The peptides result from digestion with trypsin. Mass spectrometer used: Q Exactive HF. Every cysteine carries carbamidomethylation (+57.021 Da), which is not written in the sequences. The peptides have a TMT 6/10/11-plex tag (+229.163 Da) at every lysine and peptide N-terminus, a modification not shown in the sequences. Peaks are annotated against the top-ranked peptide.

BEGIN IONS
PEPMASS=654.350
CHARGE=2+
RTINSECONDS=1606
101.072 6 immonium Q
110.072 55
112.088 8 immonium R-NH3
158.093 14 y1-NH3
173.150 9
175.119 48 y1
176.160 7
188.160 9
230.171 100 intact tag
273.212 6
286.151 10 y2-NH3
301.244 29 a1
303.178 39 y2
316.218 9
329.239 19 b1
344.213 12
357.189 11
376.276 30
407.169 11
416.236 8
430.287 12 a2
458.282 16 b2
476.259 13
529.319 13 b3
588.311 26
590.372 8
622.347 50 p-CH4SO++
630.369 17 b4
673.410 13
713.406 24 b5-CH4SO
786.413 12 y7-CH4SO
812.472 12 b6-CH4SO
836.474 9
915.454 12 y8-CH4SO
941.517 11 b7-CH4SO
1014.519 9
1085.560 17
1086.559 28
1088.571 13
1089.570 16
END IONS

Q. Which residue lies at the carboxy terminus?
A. Arginine, R.

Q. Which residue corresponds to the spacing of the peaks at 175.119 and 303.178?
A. Gap: 128.059 | Match: glutamine (Q) | Residue mass: 128.059

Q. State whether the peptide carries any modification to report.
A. Yes, oxidation on M5.

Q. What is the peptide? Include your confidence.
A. VEATM[Oxidation]VEQR
Confidence in the match: 99%
Not ruled out: none in contention